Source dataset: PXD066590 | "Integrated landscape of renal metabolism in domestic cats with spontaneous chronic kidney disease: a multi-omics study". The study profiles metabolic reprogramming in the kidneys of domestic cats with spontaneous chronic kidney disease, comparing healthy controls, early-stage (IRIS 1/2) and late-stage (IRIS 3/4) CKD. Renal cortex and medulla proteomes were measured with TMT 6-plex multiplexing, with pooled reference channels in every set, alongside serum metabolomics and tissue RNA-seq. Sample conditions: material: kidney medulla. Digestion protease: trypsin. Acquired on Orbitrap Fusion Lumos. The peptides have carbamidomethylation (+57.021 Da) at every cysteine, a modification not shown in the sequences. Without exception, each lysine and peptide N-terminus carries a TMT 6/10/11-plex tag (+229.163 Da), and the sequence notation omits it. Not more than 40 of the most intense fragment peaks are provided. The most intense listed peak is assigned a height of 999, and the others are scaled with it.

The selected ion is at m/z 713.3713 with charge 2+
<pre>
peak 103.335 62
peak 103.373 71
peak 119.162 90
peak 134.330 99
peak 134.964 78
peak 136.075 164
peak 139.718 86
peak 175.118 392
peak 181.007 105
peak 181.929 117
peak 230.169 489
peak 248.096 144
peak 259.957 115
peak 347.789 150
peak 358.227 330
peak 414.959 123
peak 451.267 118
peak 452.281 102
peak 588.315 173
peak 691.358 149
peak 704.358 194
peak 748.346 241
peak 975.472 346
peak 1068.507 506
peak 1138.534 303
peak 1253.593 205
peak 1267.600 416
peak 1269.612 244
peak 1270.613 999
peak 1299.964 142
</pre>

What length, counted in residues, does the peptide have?
It contains 9 residues.

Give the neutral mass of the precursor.
1424.728 Da = 2 × (m/z − 1.00728).

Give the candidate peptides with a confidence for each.
QTECLNYIR
How sure: 99%

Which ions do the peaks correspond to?
- 1068.51: y8
- 230.17: intact tag
- 175.12: y1
- 975.47: b6
- 358.23: b1
- 1138.53: b7
- 748.35: b4
- 704.36: p-H2O^2+
- 588.32: b3
- 136.08: immonium Y
- 451.27: y3

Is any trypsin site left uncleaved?
No missed cleavages.